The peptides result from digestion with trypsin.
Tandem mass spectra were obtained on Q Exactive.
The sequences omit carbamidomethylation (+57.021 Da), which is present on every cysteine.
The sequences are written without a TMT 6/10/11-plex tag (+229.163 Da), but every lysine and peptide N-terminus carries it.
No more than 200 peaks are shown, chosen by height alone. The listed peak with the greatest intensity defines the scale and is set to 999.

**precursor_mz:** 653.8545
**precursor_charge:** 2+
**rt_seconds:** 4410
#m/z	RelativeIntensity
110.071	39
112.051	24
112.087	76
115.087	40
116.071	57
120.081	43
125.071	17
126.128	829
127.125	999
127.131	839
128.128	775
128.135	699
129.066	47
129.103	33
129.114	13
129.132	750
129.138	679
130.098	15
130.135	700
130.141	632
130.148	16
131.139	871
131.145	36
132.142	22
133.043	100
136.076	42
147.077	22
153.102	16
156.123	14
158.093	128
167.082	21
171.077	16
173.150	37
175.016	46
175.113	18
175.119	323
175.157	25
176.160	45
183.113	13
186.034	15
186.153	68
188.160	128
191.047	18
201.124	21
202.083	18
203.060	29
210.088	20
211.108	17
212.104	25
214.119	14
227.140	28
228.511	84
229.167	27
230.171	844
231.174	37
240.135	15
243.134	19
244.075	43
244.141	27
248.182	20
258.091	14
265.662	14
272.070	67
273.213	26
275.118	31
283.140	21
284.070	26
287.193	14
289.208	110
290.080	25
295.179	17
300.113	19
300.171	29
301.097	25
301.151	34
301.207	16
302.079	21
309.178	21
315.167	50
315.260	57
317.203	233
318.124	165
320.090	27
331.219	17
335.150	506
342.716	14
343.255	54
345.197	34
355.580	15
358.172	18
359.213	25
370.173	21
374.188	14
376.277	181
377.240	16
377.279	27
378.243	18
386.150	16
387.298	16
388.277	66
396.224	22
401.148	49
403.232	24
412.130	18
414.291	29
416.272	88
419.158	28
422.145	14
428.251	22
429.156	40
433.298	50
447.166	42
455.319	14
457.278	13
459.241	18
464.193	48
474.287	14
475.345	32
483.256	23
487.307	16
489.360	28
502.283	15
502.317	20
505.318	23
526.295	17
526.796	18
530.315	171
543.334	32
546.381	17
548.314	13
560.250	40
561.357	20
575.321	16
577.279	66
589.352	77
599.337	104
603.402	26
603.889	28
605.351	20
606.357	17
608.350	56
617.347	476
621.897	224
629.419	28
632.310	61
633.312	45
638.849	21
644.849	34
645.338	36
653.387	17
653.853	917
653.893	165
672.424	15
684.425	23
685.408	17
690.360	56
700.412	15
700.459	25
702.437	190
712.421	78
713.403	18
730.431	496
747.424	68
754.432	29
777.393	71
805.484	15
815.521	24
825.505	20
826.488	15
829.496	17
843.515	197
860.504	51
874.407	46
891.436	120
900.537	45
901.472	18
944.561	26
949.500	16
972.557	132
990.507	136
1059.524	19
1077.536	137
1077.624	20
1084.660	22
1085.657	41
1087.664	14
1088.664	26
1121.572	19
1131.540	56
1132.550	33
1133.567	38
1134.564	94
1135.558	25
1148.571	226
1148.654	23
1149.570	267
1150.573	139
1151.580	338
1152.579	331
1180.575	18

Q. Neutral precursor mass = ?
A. First m/z − 1.00728, then × 2: 1305.694 Da.

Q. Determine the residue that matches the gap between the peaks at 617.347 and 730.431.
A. Between the peaks lies a gap of 113.084, matching leucine or isoleucine (L/I), for which the residue mass is 113.084.

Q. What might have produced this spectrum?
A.
1. SVNSLIECR, 99%

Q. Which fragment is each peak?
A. y1 at 175.119, y2 at 335.150, y3 at 464.193, y4 at 577.279, y5 at 690.360, y6 at 777.393, y7 at 891.436, y8 at 990.507, b1 at 317.203, b2 at 416.272, b3 at 530.315, b4 at 617.347, b5 at 730.431, b6 at 843.515, b7 at 972.557, y1-NH3 at 158.093, y2-NH3 at 318.124, y3-NH3 at 447.166, y4-NH3 at 560.250, y7-NH3 at 874.407, b4-H2O at 599.337, b5-H2O at 712.421, b5-NH3 at 713.403, b6-H2O at 825.505, b6-NH3 at 826.488, a1 at 289.208, a2 at 388.277, a3 at 502.317, a4 at 589.352, a5 at 702.437, a6 at 815.521, a7 at 944.561, precursor-H2O(2+) at 644.849, precursor-NH3(2+) at 645.338, precursor(2+) at 653.853, internal SL-H2O at 183.113, internal SL at 201.124, internal NS at 202.083, internal VN at 214.119, internal IE at 243.134, internal EC-H2O at 272.070, internal VNS-H2O at 283.140, internal EC at 290.080, internal VNS at 301.151, internal NSL at 315.167, internal NSLI at 428.251, immonium R-NH3 at 112.087, immonium R at 129.114, immonium C(cam) at 133.043, tag ion at 230.171, reporter ion at 126.128, reporter ion at 127.125, reporter ion at 127.131, reporter ion at 128.128, reporter ion at 128.135, reporter ion at 129.132, reporter ion at 129.138, reporter ion at 130.135, reporter ion at 130.141, reporter ion at 130.148, reporter ion at 131.139, reporter ion at 131.145, reporter ion 13C at 132.142, tag ion 13C at 231.174

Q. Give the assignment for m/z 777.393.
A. The identity of the m/z 777.393 peak is y6: the last 6 residues (SLIECR), charge 1+.

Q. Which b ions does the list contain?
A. b1, b2, b3, b4, b5, b6 and b7.

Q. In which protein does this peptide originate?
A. Replication factor C subunit 5 (RFC5, P38251), residues 275 to 283.